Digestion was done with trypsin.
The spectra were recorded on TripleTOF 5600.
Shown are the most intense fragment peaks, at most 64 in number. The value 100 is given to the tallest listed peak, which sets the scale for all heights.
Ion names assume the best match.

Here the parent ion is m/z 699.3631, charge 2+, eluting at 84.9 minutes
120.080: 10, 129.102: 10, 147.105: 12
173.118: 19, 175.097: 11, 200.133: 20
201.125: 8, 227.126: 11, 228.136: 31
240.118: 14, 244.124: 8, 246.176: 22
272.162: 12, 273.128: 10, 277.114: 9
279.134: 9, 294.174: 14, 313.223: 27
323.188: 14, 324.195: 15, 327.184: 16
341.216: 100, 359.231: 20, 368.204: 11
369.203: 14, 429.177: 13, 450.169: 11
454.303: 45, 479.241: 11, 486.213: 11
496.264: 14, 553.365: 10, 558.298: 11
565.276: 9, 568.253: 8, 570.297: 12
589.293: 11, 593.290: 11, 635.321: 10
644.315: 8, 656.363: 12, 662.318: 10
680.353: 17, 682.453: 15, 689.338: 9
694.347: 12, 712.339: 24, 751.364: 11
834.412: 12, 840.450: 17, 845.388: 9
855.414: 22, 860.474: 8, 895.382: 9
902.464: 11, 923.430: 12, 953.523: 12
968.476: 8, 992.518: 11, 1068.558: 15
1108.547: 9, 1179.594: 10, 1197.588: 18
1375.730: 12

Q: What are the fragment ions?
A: 712.339 [y6], 1197.588 [y10], 840.450 [y7], 1068.558 [y9], 694.347 [y6-H2O], 953.523 [y8], 479.241 [y4-NH3], 593.290 [y5-H2O], 902.464 [b8], 129.102 [y1-H2O], 120.080 [immonium F], 1179.594 [y10-H2O], 201.125 [b2]

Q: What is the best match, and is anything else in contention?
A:
#1 SIEDLKTDTTFK (prob. 0.99)

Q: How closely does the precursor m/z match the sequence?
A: The error is +2.2 ppm relative to the theoretical m/z of 699.3616.

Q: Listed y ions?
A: y6, y7, y8, y9 and y10.

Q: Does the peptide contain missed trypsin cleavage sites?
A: After K6; 1 in total.

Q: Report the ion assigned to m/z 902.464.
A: The peak at m/z 902.464 is b8: the first 8 residues (SIEDLKTD), charge 1+.